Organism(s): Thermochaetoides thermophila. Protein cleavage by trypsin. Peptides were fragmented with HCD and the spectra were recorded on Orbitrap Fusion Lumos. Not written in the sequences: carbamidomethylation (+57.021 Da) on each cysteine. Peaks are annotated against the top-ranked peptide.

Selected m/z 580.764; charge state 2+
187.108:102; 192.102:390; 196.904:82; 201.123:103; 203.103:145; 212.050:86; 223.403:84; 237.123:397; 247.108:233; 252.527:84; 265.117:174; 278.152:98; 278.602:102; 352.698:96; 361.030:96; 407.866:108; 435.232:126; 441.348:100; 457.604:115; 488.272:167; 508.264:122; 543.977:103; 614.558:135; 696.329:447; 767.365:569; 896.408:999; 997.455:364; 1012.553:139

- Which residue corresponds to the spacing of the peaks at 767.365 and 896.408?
  The separation is 129.043, consistent with glutamate (E) at residue mass 129.043.

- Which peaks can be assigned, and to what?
  508.264 = y(3), 696.329 = y(5), 767.365 = y(6), 896.408 = y(7), 997.455 = y(8), 265.117 = b(2), 247.108 = b(2)-H2O, 237.123 = a(2)

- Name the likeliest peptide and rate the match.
  YTEAGMWFR
Estimated confidence: 99%

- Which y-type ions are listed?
  y3, y5, y6, y7 and y8.